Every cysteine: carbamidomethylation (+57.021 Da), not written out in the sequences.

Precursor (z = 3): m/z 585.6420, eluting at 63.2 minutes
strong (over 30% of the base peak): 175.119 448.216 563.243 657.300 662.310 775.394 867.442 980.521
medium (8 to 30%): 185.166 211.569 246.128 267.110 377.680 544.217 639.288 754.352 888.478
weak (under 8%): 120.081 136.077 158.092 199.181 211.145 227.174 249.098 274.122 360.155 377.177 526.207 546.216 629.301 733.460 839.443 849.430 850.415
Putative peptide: EHYNLPLILVDASDR
Confidence in the match: 99%
PTMs: none; Formula: C78H123N21O25; Theoretical neutral mass: 1753.8999 Da; Precursor error: +2.4 ppm; Bond coverage: 11 of 14; Organism: Brucella abortus; Neutral mass: 1753.904 Da; Order not shown by the fragments: E1-H2, Y3-N4, S13-D14
Ions assigned:
136.08 → Imm-Y
158.09 → y1-NH3
175.12 → y1
199.18 → int(LI-CO)
211.15 → int(LP)
227.17 → int(LI)
249.10 → b2-H2O
267.11 → b2
360.16 → y3-NH3
377.18 → y3
377.68 → b6++
448.22 → y4
526.21 → b4-H2O
544.22 → b4
546.22 → y5-NH3
563.24 → y5
629.30 → a5
639.29 → b5-H2O
657.30 → b5
662.31 → y6
754.35 → b6
775.39 → y7
839.44 → a7
849.43 → b7-H2O
850.42 → b7-NH3
867.44 → b7
888.48 → y8
980.52 → b8

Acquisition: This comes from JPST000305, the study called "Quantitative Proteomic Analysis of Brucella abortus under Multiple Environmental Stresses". The specimen is from Brucella abortus. The sample: strain: 104-M; material: cells. enzyme=trypsin. Spectrometer: Q Exactive.